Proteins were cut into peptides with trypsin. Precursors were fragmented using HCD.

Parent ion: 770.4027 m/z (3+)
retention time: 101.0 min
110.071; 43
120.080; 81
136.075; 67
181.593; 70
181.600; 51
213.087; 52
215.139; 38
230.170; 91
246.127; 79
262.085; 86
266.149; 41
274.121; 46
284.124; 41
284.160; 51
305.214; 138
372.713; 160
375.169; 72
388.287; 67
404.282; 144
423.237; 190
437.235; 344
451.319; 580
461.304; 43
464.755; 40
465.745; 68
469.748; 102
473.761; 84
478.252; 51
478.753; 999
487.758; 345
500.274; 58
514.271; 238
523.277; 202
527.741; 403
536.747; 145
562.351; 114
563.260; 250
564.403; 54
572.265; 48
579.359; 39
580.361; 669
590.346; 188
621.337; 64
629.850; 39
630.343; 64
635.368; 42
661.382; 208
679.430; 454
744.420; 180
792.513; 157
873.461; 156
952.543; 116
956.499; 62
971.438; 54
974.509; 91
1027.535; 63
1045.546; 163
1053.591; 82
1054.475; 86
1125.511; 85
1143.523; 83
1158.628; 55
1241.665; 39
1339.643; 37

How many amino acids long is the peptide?
A total of 15 residues.

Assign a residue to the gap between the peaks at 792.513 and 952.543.
The peaks are 160.030 apart, matching cysteine (C) with carbamidomethylation with residue mass 160.031.

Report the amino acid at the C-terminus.
It is lysine (K).

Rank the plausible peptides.
1) [TMTpro]-VGEAT[Phospho]ETALTC[Carbamidomethyl]LVEK[TMTpro], probability 99%

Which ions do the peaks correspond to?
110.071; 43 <?>
120.080; 81 <?>
136.075; 67 <?>
181.593; 70 <?>
181.600; 51 <?>
213.087; 52 <?>
215.139; 38 <internal LT>
230.170; 91 <?>
246.127; 79 <internal C[Carbamidomethyl]L-CO>
262.085; 86 <internal TC[Carbamidomethyl]>
266.149; 41 <?>
274.121; 46 <internal C[Carbamidomethyl]L>
284.124; 41 <?>
284.160; 51 <?>
305.214; 138 <cleaved tag>
372.713; 160 <?>
375.169; 72 <internal LTC[Carbamidomethyl]>
388.287; 67 <?>
404.282; 144 <b1>
423.237; 190 <?>
437.235; 344 <?>
451.319; 580 <y1>
461.304; 43 <b2>
464.755; 40 <?>
465.745; 68 <?>
469.748; 102 <?>
473.761; 84 <?>
478.252; 51 <?>
478.753; 999 <?>
487.758; 345 <?>
500.274; 58 <?>
514.271; 238 <?>
523.277; 202 <?>
527.741; 403 <?>
536.747; 145 <?>
562.351; 114 <a3>
563.260; 250 <?>
564.403; 54 <?>
572.265; 48 <?>
579.359; 39 <?>
580.361; 669 <y2>
590.346; 188 <b3>
621.337; 64 <?>
629.850; 39 <?>
630.343; 64 <?>
635.368; 42 <?>
661.382; 208 <b4>
679.430; 454 <y3>
744.420; 180 <b5-H3PO4>
792.513; 157 <y4>
873.461; 156 <b6-H3PO4>
952.543; 116 <y5>
956.499; 62 <?>
971.438; 54 <b6>
974.509; 91 <b7-H3PO4>
1027.535; 63 <?>
1045.546; 163 <b8-H3PO4>
1053.591; 82 <y6>
1054.475; 86 <b7-H2O>
1125.511; 85 <b8-H2O>
1143.523; 83 <b8>
1158.628; 55 <b9-H3PO4>
1241.665; 39 <?>
1339.643; 37 <b10-H2O>

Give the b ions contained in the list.
b1, b2, b3, b4, b6 and b8.

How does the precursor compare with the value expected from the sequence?
Computed m/z 770.4034, giving -0.9 ppm error.

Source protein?
Sarcoplasmic/endoplasmic reticulum calcium ATPase 2 (Atp2a2, O55143), residues 437 to 451; it is shared, with other genes numbering 1.